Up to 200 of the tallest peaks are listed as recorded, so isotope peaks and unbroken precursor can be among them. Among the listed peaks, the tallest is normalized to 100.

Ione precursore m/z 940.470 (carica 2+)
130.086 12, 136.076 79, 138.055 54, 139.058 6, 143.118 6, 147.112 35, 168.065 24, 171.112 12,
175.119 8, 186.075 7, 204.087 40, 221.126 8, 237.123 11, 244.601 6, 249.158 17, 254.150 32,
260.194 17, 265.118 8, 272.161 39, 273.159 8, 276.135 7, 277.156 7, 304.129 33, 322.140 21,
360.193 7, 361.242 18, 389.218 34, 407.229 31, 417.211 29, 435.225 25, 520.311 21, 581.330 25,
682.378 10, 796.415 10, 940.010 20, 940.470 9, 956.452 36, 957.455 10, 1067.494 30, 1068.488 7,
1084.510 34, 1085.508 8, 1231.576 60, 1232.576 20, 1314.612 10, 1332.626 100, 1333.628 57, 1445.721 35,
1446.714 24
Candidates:
  IGTYITFQC[+57.0215]NTGYTLK 99%
Mods: carbamidomethylation on C9; Explained intensity: 79%; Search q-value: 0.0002; Neutral mass: 1878.925 Da; Order not shown by the fragments: I1-G2, G12-Y13
Labelled peaks: 130.09 y1-17, 136.08 imm. Y, 143.12 a2, 147.11 y1, 171.11 b2, 237.12 TY-28 internal, 249.16 YI-28 internal, 254.15 b3-18, 260.19 y2, 265.12 TY internal, 272.16 b3, 276.14 FQ internal, 277.16 YI internal, 304.13 GTY-18 internal, 322.14 GTY internal, 361.24 y3, 407.23 a4, 417.21 b4-18, 435.23 b4, 581.33 y5, 682.38 y6, 796.42 b7, 940.47 precursor^2, 956.45 y8, 957.46 y8 isotope, 1067.49 b9-17, 1068.49 b9-17 isotope, 1084.51 b9, 1085.51 b9 isotope, 1231.58 y10, 1232.58 y10 isotope, 1314.61 y11-18, 1332.63 y11, 1333.63 y11 isotope, 1445.72 y12, 1446.71 y12 isotope

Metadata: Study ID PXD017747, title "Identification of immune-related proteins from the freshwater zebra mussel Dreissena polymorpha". The biological material was derived from Dreissena polymorpha. Enzyme used for proteolysis: trypsin. Source instrument: Q Exactive HF.